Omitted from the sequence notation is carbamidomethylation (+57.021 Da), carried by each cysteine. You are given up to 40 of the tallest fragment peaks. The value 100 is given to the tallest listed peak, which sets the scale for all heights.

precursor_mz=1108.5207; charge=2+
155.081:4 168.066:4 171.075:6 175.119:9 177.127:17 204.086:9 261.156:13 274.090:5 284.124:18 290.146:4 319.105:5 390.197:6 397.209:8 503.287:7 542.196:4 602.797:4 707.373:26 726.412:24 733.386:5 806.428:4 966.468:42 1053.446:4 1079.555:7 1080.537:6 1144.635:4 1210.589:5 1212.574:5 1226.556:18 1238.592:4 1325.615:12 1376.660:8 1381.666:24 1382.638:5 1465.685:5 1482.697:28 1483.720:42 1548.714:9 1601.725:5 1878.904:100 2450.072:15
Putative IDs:
1. SSYPGQ(+0.98)ITGNMICVGFLEGGK | 0.50
2. SSYPGQITGN(+0.98)MICVGFLEGGK | 0.35
Localization is not certain.
Source protein: Trypsin (P00761); Taxon: Sus scrofa; Observed mass: 2215.027 Da
Peak identities, assuming the first: y(3) (261.156), y(4) (390.197), y(5) (503.287), y(7) (707.373), y(8) (806.428), y(9) (966.468), y(10) (1079.555), y(11) (1210.589), y(13) (1381.666), y(14) (1482.697), y(18) (1878.904), y(14)-NH3 (1465.685), int. PG (155.081), int. PGQ(+0.98) (284.124), int. PGQ(+0.98)I (397.209)

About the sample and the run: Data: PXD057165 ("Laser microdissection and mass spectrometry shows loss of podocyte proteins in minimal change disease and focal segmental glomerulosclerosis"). Sample from Homo sapiens. Sample conditions: material: kidney glomeruli (laser-microdissected, FFPE biopsy); clinical group: minimal change disease. Proteins were proteolysed with trypsin. What were the spectra measured on? Q Exactive.